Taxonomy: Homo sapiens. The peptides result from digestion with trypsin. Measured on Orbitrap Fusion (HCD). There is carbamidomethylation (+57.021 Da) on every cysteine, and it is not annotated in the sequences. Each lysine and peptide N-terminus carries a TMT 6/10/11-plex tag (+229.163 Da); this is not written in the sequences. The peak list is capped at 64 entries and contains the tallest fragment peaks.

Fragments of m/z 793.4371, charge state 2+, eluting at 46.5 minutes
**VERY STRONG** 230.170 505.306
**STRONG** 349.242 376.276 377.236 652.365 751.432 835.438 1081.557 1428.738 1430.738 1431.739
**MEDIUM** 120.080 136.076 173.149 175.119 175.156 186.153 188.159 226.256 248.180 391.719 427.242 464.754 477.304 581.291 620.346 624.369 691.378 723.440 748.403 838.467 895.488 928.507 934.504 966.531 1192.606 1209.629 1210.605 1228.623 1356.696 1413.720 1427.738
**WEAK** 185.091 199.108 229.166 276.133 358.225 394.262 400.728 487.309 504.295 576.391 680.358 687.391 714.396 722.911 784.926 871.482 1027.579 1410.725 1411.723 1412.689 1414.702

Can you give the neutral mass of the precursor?
M = (m/z − 1.00728) × 2 = 1584.860 Da.

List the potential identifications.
{"FQFVSGADEK": 0.99}

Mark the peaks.
376.276 -> y_1, 620.346 -> y_3, 691.378 -> y_4, 748.403 -> y_5, 835.438 -> y_6, 934.504 -> y_7, 1209.629 -> y_9, 377.236 -> b_1, 652.365 -> b_3, 751.432 -> b_4, 838.467 -> b_5, 895.488 -> b_6, 966.531 -> b_7, 1081.557 -> b_8, 1210.605 -> b_9, 487.309 -> y_2-H2O, 349.242 -> a_1, 477.304 -> a_2, 624.369 -> a_3, 723.440 -> a_4, 784.926 -> parent-NH3++, 276.133 -> internal QF, 120.080 -> imm(F), 230.170 -> cleaved tag

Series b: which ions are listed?
b1, b3, b4, b5, b6, b7, b8 and b9.